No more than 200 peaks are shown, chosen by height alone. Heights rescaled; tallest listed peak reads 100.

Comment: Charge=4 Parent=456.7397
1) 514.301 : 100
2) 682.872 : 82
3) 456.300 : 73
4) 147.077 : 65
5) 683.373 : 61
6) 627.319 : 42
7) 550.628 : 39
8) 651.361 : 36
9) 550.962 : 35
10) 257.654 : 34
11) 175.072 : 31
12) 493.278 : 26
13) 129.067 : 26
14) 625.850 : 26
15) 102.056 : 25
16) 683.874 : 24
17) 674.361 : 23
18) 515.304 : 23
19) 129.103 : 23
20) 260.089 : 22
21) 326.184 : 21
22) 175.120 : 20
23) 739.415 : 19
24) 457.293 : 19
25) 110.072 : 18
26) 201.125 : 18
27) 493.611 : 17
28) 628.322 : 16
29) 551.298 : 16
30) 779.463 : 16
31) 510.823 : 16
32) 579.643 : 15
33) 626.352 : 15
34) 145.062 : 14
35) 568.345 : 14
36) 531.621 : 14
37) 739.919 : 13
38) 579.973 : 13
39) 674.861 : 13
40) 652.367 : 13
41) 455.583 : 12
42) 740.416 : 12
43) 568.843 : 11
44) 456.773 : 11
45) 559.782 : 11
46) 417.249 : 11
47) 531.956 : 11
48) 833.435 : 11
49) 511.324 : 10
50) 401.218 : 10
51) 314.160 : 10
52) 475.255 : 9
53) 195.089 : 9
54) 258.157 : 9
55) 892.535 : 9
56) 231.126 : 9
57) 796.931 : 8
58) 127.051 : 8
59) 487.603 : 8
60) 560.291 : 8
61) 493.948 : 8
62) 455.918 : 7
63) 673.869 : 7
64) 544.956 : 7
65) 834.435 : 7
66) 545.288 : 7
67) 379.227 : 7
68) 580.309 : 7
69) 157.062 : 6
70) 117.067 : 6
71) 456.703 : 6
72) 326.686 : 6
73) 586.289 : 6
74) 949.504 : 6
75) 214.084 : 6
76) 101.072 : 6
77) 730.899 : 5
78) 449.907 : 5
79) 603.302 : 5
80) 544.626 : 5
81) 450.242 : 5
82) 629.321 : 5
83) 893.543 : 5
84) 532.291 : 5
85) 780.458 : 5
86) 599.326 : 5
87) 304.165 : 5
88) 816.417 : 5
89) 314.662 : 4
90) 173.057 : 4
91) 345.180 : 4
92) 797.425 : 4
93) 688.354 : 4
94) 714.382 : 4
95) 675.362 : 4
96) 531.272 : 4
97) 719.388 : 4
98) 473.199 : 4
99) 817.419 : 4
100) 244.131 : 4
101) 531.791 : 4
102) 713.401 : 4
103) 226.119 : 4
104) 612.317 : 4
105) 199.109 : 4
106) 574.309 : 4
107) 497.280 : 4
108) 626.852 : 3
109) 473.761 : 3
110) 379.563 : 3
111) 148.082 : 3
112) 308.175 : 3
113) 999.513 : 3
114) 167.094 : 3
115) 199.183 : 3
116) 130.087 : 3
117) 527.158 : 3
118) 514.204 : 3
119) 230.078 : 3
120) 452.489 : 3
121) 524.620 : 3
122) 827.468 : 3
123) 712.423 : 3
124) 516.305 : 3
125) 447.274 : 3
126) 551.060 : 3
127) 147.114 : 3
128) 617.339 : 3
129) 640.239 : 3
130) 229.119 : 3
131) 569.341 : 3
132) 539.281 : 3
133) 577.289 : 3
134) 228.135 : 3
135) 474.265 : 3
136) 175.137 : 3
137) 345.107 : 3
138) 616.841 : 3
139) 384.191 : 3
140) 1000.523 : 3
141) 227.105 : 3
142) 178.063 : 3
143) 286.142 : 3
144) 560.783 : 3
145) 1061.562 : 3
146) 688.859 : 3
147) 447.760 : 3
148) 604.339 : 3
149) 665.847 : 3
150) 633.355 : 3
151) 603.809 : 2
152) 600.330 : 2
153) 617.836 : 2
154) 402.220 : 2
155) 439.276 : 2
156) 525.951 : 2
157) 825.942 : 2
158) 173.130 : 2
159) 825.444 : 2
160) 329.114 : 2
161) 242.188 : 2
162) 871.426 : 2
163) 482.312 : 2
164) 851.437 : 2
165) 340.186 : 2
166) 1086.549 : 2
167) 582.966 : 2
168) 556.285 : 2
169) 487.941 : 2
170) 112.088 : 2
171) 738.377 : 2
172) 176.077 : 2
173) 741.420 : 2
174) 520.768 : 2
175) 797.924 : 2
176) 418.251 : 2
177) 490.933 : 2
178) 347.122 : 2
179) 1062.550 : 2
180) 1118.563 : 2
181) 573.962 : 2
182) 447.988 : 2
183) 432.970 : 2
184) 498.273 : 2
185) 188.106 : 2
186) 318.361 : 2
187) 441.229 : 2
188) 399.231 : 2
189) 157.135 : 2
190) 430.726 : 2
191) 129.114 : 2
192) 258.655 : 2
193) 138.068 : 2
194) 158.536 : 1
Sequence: SSGDINDDKLKHPLER
Conf.: confident
Mods: none
Chemical formula: C76H126N24O28
Share of listed intensity explained: 65%
From protein: Recombinase RecA (C3Y92_15825, A0A4P6HT58)
Position in protein: 464-479
Order taken from the database: none
Peak identities: 175.120 is y1; 304.165 is y2; 417.249 is y3; 514.301 is y4; 257.654 is y4 2+; 651.361 is y5; 326.184 is y5 2+; 779.463 is y6; 892.535 is y7; 510.823 is y8 2+; 379.227 is y9 3+; 625.850 is y10 2+; 682.872 is y11 2+; 739.415 is y12 2+; 493.278 is y12 3+; 796.931 is y13 2+; 531.621 is y13 3+; 825.444 is y14 2+; 550.628 is y14 3+; 579.643 is y15 3+; 175.072 is b2; 347.122 is b4; 497.280 is y4-NH3; 633.355 is y5-H2O; 616.841 is y10-H2O 2+; 617.339 is y10-NH3 2+; 673.869 is y11-H2O 2+; 674.361 is y11-NH3 2+; 730.899 is y12-NH3 2+; 157.062 is b2-H2O; 214.084 is b3-H2O; 329.114 is b4-H2O; 816.417 is b15-H2O 2+; 147.077 is a2; 117.067 is int SG-CO; 127.051 is int SG-H2O; 145.062 is int SG; 173.057 is int GD; 201.125 is int DI-CO; 228.135 is int IN; 229.119 is int DI; 230.078 is int ND; 242.188 is int KL; 244.131 is int DK; 260.089 is int SGD; 286.142 is int GDI; 340.186 is int PLE; 345.107 is int NDD; 473.199 is int NDDK; 102.056 is immonium E; 110.072 is immonium H; 112.088 is immonium R-NH3; 129.114 is immonium R; 148.082 is a2 iso1; 176.077 is b2 iso1; 258.157 is y4 2+ iso1; 326.686 is y5 2+ iso1; 379.563 is y9 3+ iso1; 418.251 is y3 iso1; 493.611 is y12 3+ iso1; 493.948 is y12 3+ iso2; 511.324 is y8 2+ iso1; 515.304 is y4 iso1; 516.305 is y4 iso2; 531.956 is y13 3+ iso1; 532.291 is y13 3+ iso2; 550.962 is y14 3+ iso1; 551.298 is y14 3+ iso2; 579.973 is y15 3+ iso1; 580.309 is y15 3+ iso2; 617.836 is y10-NH3 2+ iso1; 626.352 is y10 2+ iso1; 626.852 is y10 2+ iso2; 652.367 is y5 iso1; 674.861 is y11-NH3 2+ iso1; 675.362 is y11-NH3 2+ iso2; 683.373 is y11 2+ iso1; 683.874 is y11 2+ iso2; 739.919 is y12 2+ iso1; 740.416 is y12 2+ iso2; 825.942 is y14 2+ iso1; 893.543 is y7 iso1

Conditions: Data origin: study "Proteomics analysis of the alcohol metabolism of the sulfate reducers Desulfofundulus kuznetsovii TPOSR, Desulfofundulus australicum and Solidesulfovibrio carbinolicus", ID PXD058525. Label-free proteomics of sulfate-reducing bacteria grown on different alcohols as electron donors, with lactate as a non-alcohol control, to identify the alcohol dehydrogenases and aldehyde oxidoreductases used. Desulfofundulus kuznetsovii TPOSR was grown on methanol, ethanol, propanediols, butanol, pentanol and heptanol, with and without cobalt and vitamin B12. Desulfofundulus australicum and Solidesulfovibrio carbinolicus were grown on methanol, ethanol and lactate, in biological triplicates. The sample: material: cells; genotype: wild type; treatment: electron donor: ethanol; dose: 20 mM; medium: sulfate basal medium with cobalt and vitamin B12; time: mid-exponential phase. The proteins were cleaved with trypsin. Acquisition: HCD on Orbitrap Exploris 480.